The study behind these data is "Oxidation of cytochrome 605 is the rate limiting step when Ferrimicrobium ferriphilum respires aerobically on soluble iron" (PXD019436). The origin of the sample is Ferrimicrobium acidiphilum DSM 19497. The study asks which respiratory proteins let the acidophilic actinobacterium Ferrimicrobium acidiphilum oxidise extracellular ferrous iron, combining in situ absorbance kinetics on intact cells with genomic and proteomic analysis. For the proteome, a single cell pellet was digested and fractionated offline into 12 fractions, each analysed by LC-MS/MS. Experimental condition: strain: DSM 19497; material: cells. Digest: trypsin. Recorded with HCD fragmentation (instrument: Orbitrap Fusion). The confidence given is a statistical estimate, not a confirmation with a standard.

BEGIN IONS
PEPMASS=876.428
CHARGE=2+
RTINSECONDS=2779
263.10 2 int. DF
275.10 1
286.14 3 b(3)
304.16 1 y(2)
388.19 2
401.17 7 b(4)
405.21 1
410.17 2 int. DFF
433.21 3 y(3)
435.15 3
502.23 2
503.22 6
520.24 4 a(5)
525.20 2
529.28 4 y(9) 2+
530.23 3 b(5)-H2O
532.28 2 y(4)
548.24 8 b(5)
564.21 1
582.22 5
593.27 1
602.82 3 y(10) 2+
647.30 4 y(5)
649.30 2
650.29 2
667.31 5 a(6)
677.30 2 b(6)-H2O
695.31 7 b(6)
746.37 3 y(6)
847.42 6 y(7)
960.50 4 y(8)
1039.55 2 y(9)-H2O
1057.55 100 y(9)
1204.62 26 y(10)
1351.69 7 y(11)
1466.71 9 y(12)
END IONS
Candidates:
1) DGIDFFPLTVDVEER [99%]
Formula: C79H118N18O27
Monoisotopic mass: 1750.8414 Da
Explained intensity: 88%
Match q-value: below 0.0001
Source protein: Polyribonucleotide nucleotidyltransferase (pnp, A0A0D8FYI0)
Position in protein: 53-67
Taxon: Ferrimicrobium acidiphilum
Neutral mass: 1750.841 Da